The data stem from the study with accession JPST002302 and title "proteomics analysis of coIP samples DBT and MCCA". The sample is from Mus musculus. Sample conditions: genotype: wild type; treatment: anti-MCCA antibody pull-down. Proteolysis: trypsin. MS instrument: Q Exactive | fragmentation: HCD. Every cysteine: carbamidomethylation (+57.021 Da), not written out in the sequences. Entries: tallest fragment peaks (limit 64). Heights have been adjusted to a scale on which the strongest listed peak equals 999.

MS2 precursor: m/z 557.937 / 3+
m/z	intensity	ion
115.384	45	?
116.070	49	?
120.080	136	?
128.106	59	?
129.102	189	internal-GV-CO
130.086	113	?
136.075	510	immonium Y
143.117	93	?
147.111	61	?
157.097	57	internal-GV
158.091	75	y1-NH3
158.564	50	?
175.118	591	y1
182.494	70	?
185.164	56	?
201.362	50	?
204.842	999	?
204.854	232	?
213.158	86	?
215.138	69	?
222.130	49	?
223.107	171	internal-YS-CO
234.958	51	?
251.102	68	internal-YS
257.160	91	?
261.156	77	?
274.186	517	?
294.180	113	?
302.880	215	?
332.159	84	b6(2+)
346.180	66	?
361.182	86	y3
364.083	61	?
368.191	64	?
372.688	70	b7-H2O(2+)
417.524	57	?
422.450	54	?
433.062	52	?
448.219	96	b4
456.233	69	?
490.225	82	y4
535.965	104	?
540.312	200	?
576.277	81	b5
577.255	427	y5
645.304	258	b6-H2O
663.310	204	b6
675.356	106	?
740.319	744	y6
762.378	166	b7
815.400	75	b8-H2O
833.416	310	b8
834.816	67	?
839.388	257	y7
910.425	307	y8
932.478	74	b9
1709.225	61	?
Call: KM(+31.99)GVQSVAVYSEADR
Reliability: 0.85
Not ruled out: something else (prob. 0.15)
Modified residues: dioxidation on M2
Share of listed intensity explained: 54%
Bonds covered: 10 of 14
Source protein: Methylcrotonoyl-CoA carboxylase subunit alpha, mitochondrial (Mccc1, Q99MR8)
Organism: Mus musculus
Neutral mass: 1670.789 Da